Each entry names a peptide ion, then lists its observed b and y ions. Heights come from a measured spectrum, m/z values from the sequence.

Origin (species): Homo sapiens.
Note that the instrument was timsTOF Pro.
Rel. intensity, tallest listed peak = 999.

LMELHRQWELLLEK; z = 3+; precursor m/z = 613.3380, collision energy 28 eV
	374.174 : 669 b3
	502.324 : 393 y4
	607.848 : 795 y9²⁺
	612.303 : 826 b9²⁺
	615.408 : 527 y5
	668.845 : 999 b10²⁺
	676.378 : 456 y10²⁺
	725.387 : 566 b11²⁺
	732.920 : 739 y11²⁺
	781.929 : 260 b12²⁺
	797.441 : 543 y12²⁺
	862.961 : 999 y13²⁺
	930.529 : 503 y7

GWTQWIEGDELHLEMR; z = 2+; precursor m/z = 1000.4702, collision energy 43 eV
	306.159 : 435 y2
	345.156 : 156 b3
	435.202 : 440 y3
	473.214 : 682 b4
	548.286 : 414 y4
	659.294 : 424 b5
	685.345 : 999 y5
	772.378 : 494 b6
	798.429 : 354 y6
	901.420 : 392 b7
	927.472 : 317 y7
	958.442 : 306 b8
	1042.499 : 510 y8
	1099.520 : 59 y9
	1202.511 : 306 b10
	1228.563 : 585 y10
	1315.595 : 54 b11
	1341.647 : 403 y11
	1527.726 : 279 y12
	1565.738 : 177 b13

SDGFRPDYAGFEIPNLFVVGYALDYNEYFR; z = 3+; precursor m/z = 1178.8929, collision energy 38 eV
	322.187 : 672 y2
	485.251 : 524 y3
	614.293 : 389 y4
	671.789 : 555 b12²⁺
	677.309 : 537 y10²⁺
	728.331 : 684 b13²⁺
	728.336 : 382 y5
	755.354 : 740 y12²⁺
	804.888 : 721 y13²⁺
	833.878 : 598 b15²⁺
	878.422 : 611 y14²⁺
	890.420 : 419 b16²⁺
	891.400 : 438 y6
	963.955 : 833 b17²⁺
	1006.427 : 487 y7
	1009.437 : 247 b9
	1013.489 : 450 b18²⁺
	1063.023 : 962 b19²⁺
	1066.459 : 240 b10
	1119.510 : 728 y8
	1161.576 : 617 y19²⁺
	1173.066 : 999 b21²⁺
	1190.548 : 314 y9
	1265.126 : 450 b23²⁺
	1342.570 : 321 b12
	1353.611 : 364 y10
	1410.632 : 166 y11
	1455.654 : 351 b13

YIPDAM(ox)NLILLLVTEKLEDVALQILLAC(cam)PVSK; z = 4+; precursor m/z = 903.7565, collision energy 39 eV
	331.171 : 374 y6²⁺
	387.713 : 520 y7²⁺
	430.266 : 257 y4
	560.271 : 257 b5
	590.297 : 567 y5
	661.334 : 532 y6
	707.307 : 327 b6
	774.418 : 333 y7
	887.502 : 999 y8
	934.434 : 368 b8
	1000.586 : 374 y9
	1047.518 : 64 b9
	1101.092 : 467 b19²⁺
	1113.624 : 637 y20²⁺
	1128.645 : 251 y10
	1150.627 : 526 b20²⁺
	1160.602 : 327 b10
	1273.686 : 304 b11

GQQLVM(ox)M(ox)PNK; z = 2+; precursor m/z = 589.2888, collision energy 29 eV
	261.156 : 349 y2
	314.146 : 699 b3
	358.208 : 699 y3
	427.230 : 503 b4
	505.244 : 759 y4
	526.298 : 345 b5
	652.279 : 390 y5
	673.334 : 272 b6
	751.348 : 800 y6
	820.369 : 276 b7
	864.432 : 999 y7
	917.422 : 272 b8
	992.490 : 195 y8
	1031.465 : 231 b9

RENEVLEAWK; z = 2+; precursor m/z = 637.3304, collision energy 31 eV
	286.151 : 488 b2
	333.192 : 999 y2
	400.194 : 472 b3
	404.229 : 875 y3
	529.237 : 372 b4
	628.305 : 736 b5
	646.356 : 294 y5
	741.389 : 596 b6
	745.424 : 163 y6
	870.432 : 511 b7
	874.467 : 697 y7
	941.469 : 899 b8
	1127.548 : 743 b9

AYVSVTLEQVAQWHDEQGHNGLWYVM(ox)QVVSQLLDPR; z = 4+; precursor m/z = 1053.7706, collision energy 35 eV
	272.172 : 813 y2
	387.199 : 790 y3
	500.283 : 318 y4
	621.324 : 999 b6
	927.526 : 77 y8

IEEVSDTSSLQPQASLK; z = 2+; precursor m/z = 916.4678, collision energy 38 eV
	243.134 : 509 b2
	347.229 : 407 y3
	372.177 : 503 b3
	418.266 : 999 y4
	471.245 : 522 b4
	558.277 : 369 b5
	643.377 : 636 y6
	673.304 : 961 b6
	771.436 : 312 y7
	861.384 : 643 b8
	884.520 : 592 y8
	971.552 : 64 y9
	1058.584 : 598 y10
	1061.500 : 337 b10
	1189.558 : 229 b11
	1361.691 : 216 y13

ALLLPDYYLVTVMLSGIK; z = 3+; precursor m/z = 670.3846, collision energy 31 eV
	298.213 : 401 b3
	317.218 : 672 y3
	404.250 : 527 y4
	411.297 : 951 b4
	424.749 : 475 y8²⁺
	517.334 : 460 y5
	623.376 : 267 b6
	648.375 : 568 y6
	747.443 : 999 y7
	786.440 : 449 b7
	799.929 : 301 y14²⁺
	848.491 : 691 y8
	856.471 : 271 y15²⁺
	947.559 : 635 y9
	949.503 : 186 b8
	1060.643 : 252 y10
	1062.587 : 238 b9
	1161.655 : 204 b10

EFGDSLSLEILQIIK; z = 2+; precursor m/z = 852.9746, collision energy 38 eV
	260.197 : 645 y2
	277.118 : 400 b2
	334.140 : 292 b3
	373.281 : 584 y3
	449.167 : 438 b4
	501.340 : 712 y4
	536.199 : 843 b5
	614.424 : 928 y5
	649.283 : 820 b6
	727.508 : 679 y6
	736.315 : 363 b7
	849.399 : 330 b8
	856.550 : 999 y7
	969.634 : 542 y8
	978.441 : 306 b9
	1056.666 : 584 y9
	1091.526 : 264 b10
	1169.750 : 339 y10
	1204.610 : 434 b11
	1256.782 : 415 y11
	1332.668 : 165 b12
	1371.809 : 292 y12
	1428.831 : 137 y13
	1558.836 : 66 b14

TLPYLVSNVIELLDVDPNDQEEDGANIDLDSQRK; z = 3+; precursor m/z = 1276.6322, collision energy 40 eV
	588.339 : 825 b5
	746.416 : 590 y6
	859.403 : 69 y15²⁺
	888.483 : 645 b8
	1022.464 : 652 y18²⁺
	1100.635 : 368 b10
	1129.512 : 631 y20²⁺
	1187.026 : 999 y21²⁺

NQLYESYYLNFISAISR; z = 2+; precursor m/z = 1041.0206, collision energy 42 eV
	262.151 : 673 y2
	356.193 : 352 b3
	375.235 : 357 y3
	446.272 : 539 y4
	519.256 : 719 b4
	533.304 : 999 y5
	646.388 : 326 y6
	648.299 : 326 b5
	735.331 : 352 b6
	898.394 : 212 b7
	907.500 : 575 y8
	1020.584 : 274 y9
	1061.457 : 362 b8
	1174.542 : 321 b9
	1183.647 : 310 y10

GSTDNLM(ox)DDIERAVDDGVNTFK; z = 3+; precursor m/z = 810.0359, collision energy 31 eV
	361.135 : 603 b4
	395.229 : 725 y3
	448.211 : 566 y8²⁺
	475.178 : 384 b5
	588.262 : 219 b6
	608.340 : 366 y5
	665.362 : 542 y6
	682.293 : 554 b12²⁺
	767.346 : 786 b14²⁺
	780.389 : 999 y7
	789.892 : 810 y14²⁺
	824.860 : 542 b15²⁺
	847.405 : 481 y15²⁺
	850.325 : 183 b8
	895.416 : 262 y8
	910.884 : 573 b17²⁺
	920.923 : 579 y16²⁺
	965.352 : 469 b9
	977.465 : 420 y17²⁺
	994.484 : 475 y9
	1034.486 : 451 y18²⁺
	1067.963 : 384 b20²⁺